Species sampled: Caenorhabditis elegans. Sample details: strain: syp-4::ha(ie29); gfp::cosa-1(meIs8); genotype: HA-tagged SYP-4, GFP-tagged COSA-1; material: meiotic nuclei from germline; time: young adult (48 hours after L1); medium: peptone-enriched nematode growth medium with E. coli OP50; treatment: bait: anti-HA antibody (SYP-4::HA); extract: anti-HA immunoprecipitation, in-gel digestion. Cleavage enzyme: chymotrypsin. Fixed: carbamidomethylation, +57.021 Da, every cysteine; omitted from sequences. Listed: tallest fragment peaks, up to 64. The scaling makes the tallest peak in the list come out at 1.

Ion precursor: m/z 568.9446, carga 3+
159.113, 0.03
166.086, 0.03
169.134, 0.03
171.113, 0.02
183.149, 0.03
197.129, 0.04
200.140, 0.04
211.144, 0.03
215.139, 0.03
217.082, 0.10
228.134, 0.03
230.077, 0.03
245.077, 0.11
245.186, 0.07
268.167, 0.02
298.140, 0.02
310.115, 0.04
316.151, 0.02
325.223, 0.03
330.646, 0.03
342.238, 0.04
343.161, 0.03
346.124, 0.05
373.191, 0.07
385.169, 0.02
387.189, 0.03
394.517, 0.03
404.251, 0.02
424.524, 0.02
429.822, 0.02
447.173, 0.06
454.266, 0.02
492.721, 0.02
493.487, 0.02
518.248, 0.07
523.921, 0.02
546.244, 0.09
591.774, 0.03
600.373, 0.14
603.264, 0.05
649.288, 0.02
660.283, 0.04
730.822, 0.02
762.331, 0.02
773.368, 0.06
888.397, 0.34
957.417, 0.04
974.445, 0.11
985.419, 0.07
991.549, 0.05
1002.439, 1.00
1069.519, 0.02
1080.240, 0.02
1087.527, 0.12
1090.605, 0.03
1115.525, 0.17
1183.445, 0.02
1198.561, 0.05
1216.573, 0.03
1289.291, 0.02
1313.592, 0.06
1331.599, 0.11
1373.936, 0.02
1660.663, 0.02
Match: HGDHVGGIDNITDEIL (secure, 99%)
Modifications: none
Elemental formula: C72H113N21O27
Calculated mass: 1703.8115 Da
Protein: Beta-lactamase-like protein 2 homolog (Y53F4B.39, Q95Q18)
Species: Caenorhabditis elegans
Precursor neutral mass: 1703.812 Da
Peak assignments:
245.186: y2
310.115: b3
447.173: b4
546.244: b5
603.264: b6
660.283: b7
330.646: b7^2+
773.368: b8
387.189: b8^2+
888.397: b9
1002.439: b10
1115.525: b11
1216.573: b12
1331.599: b13
730.822: b14^2+
985.419: b10-NH3
492.721: b10-H2O^2+
1198.561: b12-H2O
1313.592: b13-H2O
518.248: a5
974.445: a10
1087.527: a11
171.113: int. GI
197.129: int. IT-H2O
200.140: int. NI-CO
215.139: int. IT
217.082: int. TD
228.134: int. NI
230.077: int. DN
245.077: int. DE
343.161: int. IDN
346.124: int. TDE